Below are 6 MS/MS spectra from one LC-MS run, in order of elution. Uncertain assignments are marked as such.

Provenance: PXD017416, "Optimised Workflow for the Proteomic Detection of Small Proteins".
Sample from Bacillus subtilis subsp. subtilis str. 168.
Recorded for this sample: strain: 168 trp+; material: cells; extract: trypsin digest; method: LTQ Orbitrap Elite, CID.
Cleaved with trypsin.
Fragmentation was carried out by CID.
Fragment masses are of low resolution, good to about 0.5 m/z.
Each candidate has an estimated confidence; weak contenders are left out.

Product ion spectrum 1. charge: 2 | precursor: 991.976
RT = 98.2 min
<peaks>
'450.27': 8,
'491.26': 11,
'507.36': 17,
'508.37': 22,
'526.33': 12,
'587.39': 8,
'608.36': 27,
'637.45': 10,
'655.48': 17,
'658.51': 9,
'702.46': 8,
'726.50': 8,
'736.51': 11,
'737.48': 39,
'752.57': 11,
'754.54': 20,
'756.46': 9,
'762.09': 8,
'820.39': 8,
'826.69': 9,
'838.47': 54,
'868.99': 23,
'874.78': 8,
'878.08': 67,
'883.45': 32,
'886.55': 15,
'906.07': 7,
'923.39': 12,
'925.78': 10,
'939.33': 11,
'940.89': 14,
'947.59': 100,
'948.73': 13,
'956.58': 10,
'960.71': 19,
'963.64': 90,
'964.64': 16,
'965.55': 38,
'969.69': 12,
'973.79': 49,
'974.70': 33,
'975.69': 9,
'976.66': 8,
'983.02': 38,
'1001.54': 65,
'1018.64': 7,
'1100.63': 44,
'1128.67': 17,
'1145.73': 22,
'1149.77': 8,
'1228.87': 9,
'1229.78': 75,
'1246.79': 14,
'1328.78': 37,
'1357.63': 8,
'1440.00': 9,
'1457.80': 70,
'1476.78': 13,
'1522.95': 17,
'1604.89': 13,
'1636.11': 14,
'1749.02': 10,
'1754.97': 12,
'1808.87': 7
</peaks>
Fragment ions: 450.27 (y4), 507.36 (y5), 608.36 (y6), 737.48 (y7), 838.47 (y8), 1001.54 (y9), 1100.63 (y10), 1229.78 (y11), 1328.78 (y12), 1457.80 (y13), 1754.97 (y16), 878.08 (y16^2), 526.33 (b5), 655.48 (b6), 754.54 (b7), 883.45 (b8), 1145.73 (b10), 1246.79 (b11), 1476.78 (b13), 1604.89 (b15), 1808.87 (b17), 868.99 (y16-H2O^2), 508.37 (b5-H2O), 637.45 (b6-H2O), 736.51 (b7-H2O), 965.55 (b9-NH3), 1128.67 (b10-NH3), 1357.63 (b12-H2O), 726.50 (a7), 983.02 (precursor-H2O^2)
Best hit: (+57.02)-GNPTVEVEVYTETGAFGR (confidence 60%)
Precursor neutral mass: 1981.937 Da

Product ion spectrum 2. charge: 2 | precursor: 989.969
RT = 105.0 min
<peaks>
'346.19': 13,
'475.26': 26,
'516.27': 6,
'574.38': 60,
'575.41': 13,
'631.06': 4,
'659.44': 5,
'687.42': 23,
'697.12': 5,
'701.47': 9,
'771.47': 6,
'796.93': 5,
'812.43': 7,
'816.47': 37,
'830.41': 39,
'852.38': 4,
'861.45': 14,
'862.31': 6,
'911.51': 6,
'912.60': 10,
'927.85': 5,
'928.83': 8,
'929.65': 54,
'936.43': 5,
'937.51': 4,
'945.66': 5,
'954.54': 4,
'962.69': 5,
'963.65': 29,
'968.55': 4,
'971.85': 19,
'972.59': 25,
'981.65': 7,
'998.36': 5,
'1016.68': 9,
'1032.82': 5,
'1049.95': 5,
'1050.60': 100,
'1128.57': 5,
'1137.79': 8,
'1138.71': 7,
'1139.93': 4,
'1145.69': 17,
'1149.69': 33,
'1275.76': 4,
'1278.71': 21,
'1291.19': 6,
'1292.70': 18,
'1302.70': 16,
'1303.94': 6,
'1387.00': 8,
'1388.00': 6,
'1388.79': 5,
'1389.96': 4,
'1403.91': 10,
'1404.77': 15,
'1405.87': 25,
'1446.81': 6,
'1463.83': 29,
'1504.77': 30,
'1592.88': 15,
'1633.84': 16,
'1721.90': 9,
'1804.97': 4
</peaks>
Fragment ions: 346.19 (y3), 475.26 (y4), 574.38 (y5), 687.42 (y6), 816.47 (y7), 963.65 (y8), 1050.60 (y9), 1149.69 (y10), 1278.71 (y11), 1463.83 (y13), 1592.88 (y14), 796.93 (y14^2), 1721.90 (y15), 861.45 (y15^2), 516.27 (b4), 701.47 (b6), 830.41 (b7), 929.65 (b8), 1016.68 (b9), 1292.70 (b11), 1405.87 (b12), 1504.77 (b13), 1633.84 (b14), 1804.97 (b16), 945.66 (y8-H2O), 631.06 (y11-H2O^2), 1446.81 (y13-NH3), 812.43 (b7-H2O), 911.51 (b8-H2O), 912.60 (b8-NH3), 1145.69 (b10-H2O), 1275.76 (b11-NH3)
Best hit: (+57.02)-SLEEGQEVSFEIVEGNR (confidence 70%)
Precursor neutral mass: 1977.923 Da

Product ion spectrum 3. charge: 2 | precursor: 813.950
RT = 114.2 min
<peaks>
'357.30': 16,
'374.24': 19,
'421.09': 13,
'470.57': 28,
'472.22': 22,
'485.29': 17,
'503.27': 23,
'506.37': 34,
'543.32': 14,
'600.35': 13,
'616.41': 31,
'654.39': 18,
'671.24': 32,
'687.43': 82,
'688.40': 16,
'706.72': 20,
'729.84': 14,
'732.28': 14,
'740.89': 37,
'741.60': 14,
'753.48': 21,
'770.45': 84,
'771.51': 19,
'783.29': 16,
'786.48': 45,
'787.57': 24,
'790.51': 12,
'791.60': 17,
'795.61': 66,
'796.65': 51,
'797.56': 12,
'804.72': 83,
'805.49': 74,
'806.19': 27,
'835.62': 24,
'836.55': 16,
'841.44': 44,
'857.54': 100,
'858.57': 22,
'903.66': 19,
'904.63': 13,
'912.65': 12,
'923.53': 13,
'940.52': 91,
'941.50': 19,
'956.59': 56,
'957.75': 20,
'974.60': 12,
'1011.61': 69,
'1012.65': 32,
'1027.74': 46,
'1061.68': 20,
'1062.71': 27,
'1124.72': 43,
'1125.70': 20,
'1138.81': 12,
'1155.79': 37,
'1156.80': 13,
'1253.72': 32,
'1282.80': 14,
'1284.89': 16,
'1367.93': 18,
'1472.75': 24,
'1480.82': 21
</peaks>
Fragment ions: 374.24 (y3), 503.27 (y4), 616.41 (y5), 687.43 (y6), 786.48 (y7), 857.54 (y8), 956.59 (y9), 1027.74 (y10), 1155.79 (y11), 1472.75 (y14), 472.22 (b4), 600.35 (b5), 671.24 (b6), 770.45 (b7), 841.44 (b8), 940.52 (b9), 1011.61 (b10), 506.37 (b10^2), 1124.72 (b11), 1253.72 (b12), 1480.82 (b14), 740.89 (b14^2), 357.30 (y3-NH3), 485.29 (y4-H2O), 654.39 (b6-NH3), 753.48 (b7-NH3), 923.53 (b9-NH3), 804.72 (precursor-H2O^2), 688.40 (y6 13C), 771.51 (b7 13C), 787.57 (y7 13C), 858.57 (y8 13C), 941.50 (b9 13C), 957.75 (y9 13C), 1012.65 (b10 13C), 1125.70 (b11 13C), 1156.80 (y11 13C)
Best hit: (+26.02)-KGMEQAVAVAIENLK (confidence 80%)
Precursor neutral mass: 1625.885 Da

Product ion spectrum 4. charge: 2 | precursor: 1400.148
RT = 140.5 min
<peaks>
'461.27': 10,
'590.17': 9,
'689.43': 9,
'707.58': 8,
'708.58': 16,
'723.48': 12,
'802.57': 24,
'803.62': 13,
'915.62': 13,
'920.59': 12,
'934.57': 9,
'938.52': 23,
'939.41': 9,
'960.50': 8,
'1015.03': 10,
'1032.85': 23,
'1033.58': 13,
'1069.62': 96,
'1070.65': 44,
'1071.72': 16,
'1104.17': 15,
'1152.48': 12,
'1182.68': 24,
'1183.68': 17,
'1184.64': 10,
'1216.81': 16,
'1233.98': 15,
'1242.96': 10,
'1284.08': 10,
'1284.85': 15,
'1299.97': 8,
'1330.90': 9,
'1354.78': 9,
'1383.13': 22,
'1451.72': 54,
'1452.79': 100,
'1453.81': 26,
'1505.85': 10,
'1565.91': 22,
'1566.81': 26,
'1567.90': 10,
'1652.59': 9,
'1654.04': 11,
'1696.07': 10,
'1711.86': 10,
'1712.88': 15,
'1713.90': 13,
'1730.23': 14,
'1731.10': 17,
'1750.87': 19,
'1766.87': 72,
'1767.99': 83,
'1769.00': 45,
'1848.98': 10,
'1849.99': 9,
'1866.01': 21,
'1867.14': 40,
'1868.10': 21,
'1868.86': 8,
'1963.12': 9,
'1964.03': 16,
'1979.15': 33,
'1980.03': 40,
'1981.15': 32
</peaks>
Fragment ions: 938.52 (y8), 1069.62 (y9), 1182.68 (y10), 1354.78 (y12), 1451.72 (y13), 1565.91 (y14), 1766.87 (y16), 1866.01 (y17), 1979.15 (y18), 707.58 (b6), 1032.85 (b9), 1730.23 (b16), 920.59 (y8-H2O), 1848.98 (y17-NH3), 461.27 (b4-H2O), 590.17 (b5-H2O), 689.43 (b6-H2O), 802.57 (b7-H2O), 915.62 (b8-H2O), 1216.81 (b11-NH3), 1330.90 (b12-NH3), 1712.88 (b16-NH3), 803.62 (b7-H2O 13C), 939.41 (y8 13C), 1070.65 (y9 13C), 1183.68 (y10 13C), 1566.81 (y14 13C), 1713.90 (b16-NH3 13C), 1731.10 (b16 13C), 1767.99 (y16 13C), 1849.99 (y17-NH3 13C), 1980.03 (y18 13C)
Best hit: EEGYEVILVNSNPATIMTDTEMADR at M+1 (confidence 60%); EEGYEVILVNSN(+0.98)PATIMTDTEMADR (confidence 20%); EEGYEVILVN(+0.98)SNPATIMTDTEMADR (confidence 10%)
The 1 Da shift has two readings: isotope or deamidation.
Protein match: Carbamoyl phosphate synthase pyrimidine-specific large chain (pyrAB, P25994); Precursor neutral mass: 2798.281 Da (M+1 peak)

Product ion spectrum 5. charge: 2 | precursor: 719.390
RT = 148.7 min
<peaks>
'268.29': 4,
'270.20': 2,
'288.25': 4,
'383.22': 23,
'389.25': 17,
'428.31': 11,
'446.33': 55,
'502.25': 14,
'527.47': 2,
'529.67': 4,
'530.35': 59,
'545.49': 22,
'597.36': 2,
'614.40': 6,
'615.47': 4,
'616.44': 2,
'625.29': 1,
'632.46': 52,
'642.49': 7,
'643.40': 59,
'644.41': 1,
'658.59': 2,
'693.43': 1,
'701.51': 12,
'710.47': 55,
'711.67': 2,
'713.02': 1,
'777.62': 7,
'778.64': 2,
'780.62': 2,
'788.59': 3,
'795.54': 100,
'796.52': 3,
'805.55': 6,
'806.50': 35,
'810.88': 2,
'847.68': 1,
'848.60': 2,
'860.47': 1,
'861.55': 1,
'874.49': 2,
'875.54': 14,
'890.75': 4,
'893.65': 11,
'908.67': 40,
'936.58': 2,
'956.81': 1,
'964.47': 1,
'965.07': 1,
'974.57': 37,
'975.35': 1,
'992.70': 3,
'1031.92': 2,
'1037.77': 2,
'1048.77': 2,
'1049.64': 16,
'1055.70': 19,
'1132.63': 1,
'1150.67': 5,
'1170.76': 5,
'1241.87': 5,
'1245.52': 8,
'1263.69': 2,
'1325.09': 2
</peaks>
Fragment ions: 288.25 (y2), 389.25 (y3), 446.33 (y4), 545.49 (y5), 632.46 (y6), 795.54 (y7), 908.67 (y8), 1055.70 (y9), 1170.76 (y10), 1241.87 (y11), 268.29 (b3), 383.22 (b4), 530.35 (b5), 643.40 (b6), 806.50 (b7), 893.65 (b8), 992.70 (b9), 1049.64 (b10), 1150.67 (b11), 428.31 (y4-H2O), 527.47 (y5-H2O), 614.40 (y6-H2O), 777.62 (y7-H2O), 1037.77 (y9-H2O), 788.59 (b7-H2O), 875.54 (b8-H2O), 974.57 (b9-H2O), 1132.63 (b11-H2O), 502.25 (a5), 710.47 (precursor-H2O^2), 644.41 (b6 13C), 778.64 (y7-H2O 13C), 796.52 (y7 13C)
Best hit: (+26.02)-IGADFLYSVGTLR (confidence 90%)
Protein match: Elongation factor G (fusA, P80868); Precursor neutral mass: 1436.765 Da

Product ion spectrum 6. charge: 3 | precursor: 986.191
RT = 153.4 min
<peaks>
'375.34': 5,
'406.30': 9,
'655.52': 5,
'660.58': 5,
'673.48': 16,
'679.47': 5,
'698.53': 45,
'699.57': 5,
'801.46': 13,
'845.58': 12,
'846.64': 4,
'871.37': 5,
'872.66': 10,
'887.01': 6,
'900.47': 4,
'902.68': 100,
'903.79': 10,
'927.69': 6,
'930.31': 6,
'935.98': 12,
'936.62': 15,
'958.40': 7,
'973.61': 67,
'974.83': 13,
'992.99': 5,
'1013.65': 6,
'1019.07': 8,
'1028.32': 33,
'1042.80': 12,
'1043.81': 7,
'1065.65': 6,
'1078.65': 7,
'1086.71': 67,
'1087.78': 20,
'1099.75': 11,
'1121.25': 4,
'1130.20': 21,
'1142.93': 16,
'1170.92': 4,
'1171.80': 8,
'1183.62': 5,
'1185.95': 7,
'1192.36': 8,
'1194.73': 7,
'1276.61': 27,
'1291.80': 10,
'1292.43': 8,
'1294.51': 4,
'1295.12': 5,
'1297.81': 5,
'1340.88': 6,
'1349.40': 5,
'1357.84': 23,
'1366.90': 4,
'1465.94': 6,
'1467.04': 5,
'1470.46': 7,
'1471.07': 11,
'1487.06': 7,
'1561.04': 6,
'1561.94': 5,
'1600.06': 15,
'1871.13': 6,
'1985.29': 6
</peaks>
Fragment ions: 375.34 (y3), 698.53 (y6), 845.58 (y7), 902.68 (y8), 973.61 (y9), 1086.71 (y10), 1185.95 (y11), 1487.06 (y14), 958.40 (y18^2), 1078.65 (y21^2), 1142.93 (y22^2), 1192.36 (y23^2), 1276.61 (y25^2), 406.30 (b3), 673.48 (b6), 801.46 (b7), 872.66 (b8), 1042.80 (b10), 1171.80 (b11), 1471.07 (b14), 1871.13 (b18), 935.98 (b18^2), 1028.32 (b20^2), 1130.20 (b22^2), 1291.80 (b25^2), 1349.40 (b26^2), 655.52 (b6-H2O), 1019.07 (b20-H2O^2), 1121.25 (b22-H2O^2), 1357.84 (y13 or b13), 1600.06 (y15 or b15), 699.57 (y6 13C), 846.64 (y7 13C), 903.79 (y8 13C), 1043.81 (b10 13C), 1087.78 (y10 13C)
Best hit: EYIPAVQAGLEDALEN(+0.98)GVLAGFPLIDIK (confidence 95%)
Protein match: Elongation factor G (fusA, P80868); Precursor neutral mass: 2955.551 Da